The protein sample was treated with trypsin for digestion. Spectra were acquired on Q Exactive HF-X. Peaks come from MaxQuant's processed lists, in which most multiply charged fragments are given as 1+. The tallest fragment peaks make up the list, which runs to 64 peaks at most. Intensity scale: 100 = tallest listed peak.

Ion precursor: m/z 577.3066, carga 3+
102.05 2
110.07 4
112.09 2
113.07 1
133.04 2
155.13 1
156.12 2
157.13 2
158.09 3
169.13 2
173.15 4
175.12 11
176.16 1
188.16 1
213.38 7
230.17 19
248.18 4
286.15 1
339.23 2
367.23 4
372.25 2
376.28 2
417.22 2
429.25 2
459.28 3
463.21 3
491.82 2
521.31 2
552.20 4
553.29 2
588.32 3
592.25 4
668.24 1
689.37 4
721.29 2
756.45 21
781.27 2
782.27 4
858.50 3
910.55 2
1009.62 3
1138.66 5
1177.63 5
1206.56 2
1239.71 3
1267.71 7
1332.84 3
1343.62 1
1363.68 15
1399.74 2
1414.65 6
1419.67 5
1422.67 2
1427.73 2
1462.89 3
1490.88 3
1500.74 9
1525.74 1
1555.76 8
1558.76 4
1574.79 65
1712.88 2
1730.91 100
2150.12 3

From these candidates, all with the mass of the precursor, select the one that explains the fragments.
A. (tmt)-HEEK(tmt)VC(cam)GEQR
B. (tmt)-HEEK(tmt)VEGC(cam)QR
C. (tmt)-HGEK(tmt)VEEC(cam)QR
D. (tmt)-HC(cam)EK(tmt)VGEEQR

C

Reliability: 99%
Fragment ions:
175.12: y1
463.21: y3
592.25: y4
721.29: y5
1177.63: y7
1363.68: y9
367.23: b1
553.29: b3
910.55: b4
1009.62: b5
1138.66: b6
1267.71: b7
1427.73: b8
158.09: y1-17
286.15: y2-17
339.23: a1
1239.71: a7
1399.74: a8
102.05: imm E
110.07: imm H
112.09: imm R-17
133.04: imm C(cam)
230.17: cleaved tag